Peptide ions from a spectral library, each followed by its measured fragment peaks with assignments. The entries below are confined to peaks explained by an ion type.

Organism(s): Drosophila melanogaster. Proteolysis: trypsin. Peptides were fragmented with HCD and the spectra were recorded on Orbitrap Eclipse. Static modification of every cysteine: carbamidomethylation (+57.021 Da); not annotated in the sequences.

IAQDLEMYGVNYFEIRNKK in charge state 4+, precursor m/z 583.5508
185.129  95 [b2],
201.124  122 [DL-CO internal],
221.092  86 [YG internal],
229.119  92 [DL internal],
244.093  109 [QD internal],
271.141  108 [GVN internal],
315.131  157 [AQD internal],
358.162  127 [DLE internal],
428.215  217 [b4],
467.779  83 [y7^2],
541.302  83 [b5],
545.354  89 [y4],
549.310  139 [y8^2],
597.820  130 [y9-NH3^2],
606.332  466 [y9^2],
655.866  188 [y10^2],
658.438  149 [y5],
670.343  209 [b6],
675.376  121 [y11-H2O^2],
684.377  1000 [y11^2],
757.399  119 [y12-NH3^2],
765.909  635 [y12^2],
787.480  210 [y6],
801.384  116 [b7],
831.430  170 [y13^2],
934.550  399 [y7],
1097.613  198 [y8],
1211.658  207 [y9]
Confidence: 0.99

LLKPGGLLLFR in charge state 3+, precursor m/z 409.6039
120.081  459 [imm. F],
155.081  45 [PG internal],
158.092  69 [y1-NH3],
175.119  466 [y1],
199.180  357 [a2],
212.103  123 [PGG internal],
227.175  74 [b2],
242.186  98 [LK internal],
305.161  150 [y2-NH3],
322.187  452 [y2],
325.187  266 [PGGL internal],
340.197  109 [KPGG internal],
435.271  909 [y3],
436.771  265 [y8^2],
438.271  59 [PGGLL internal],
500.818  133 [y9^2],
538.370  87 [a6],
548.355  560 [y4],
551.355  81 [PGGLLL internal],
566.366  157 [b6],
661.435  62 [y5],
679.449  168 [b7],
718.457  139 [y6],
775.481  331 [y7],
872.534  1000 [y8]
Confidence: 0.99

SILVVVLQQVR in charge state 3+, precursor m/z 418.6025
158.092  78 [y1-NH3],
171.149  184 [VV-CO internal],
173.128  1000 [a2],
175.119  471 [y1],
185.164  552 [LV-CO internal],
199.144  167 [VV internal],
201.123  326 [b2],
213.159  439 [LV internal],
227.175  66 [IL internal],
242.149  73 [LQ internal],
257.161  84 [y2-NH3],
274.188  246 [y2],
312.227  166 [LVV internal],
314.207  415 [b3],
385.219  70 [y3-NH3],
385.281  77 [a4],
395.264  85 [b4-H2O],
402.246  438 [y3],
413.275  429 [b4],
494.332  113 [b5-H2O],
512.294  79 [y4-H2O],
512.344  176 [b5],
513.278  281 [y4-NH3],
530.304  744 [y4],
643.388  673 [y5],
742.456  390 [y6],
841.523  415 [y7]
Confidence: 0.99

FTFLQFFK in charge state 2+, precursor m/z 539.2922
120.081  1000 [imm. F],
129.102  86 [y1-H2O],
130.086  54 [y1-NH3],
147.113  101 [y1],
221.128  538 [a2],
231.113  148 [b2-H2O],
233.165  84 [FL-CO internal],
242.150  66 [LQ internal],
249.123  227 [b2],
261.160  59 [FL internal],
267.148  24 [FF-CO internal],
276.135  40 [QF internal],
276.171  16 [y2-H2O],
294.182  98 [y2],
295.145  32 [FF internal],
378.181  64 [b3-H2O],
389.218  201 [FLQ internal],
396.191  22 [b3],
423.202  29 [QFF internal],
441.249  221 [y3],
491.268  18 [b4-H2O],
536.286  65 [FLQF internal],
551.298  49 [y4-H2O],
552.283  92 [y4-NH3],
569.307  180 [y4],
637.334  17 [b5],
682.391  288 [y5],
829.458  585 [y6],
912.494  17 [y7-H2O],
930.506  227 [y7]
Confidence: 0.99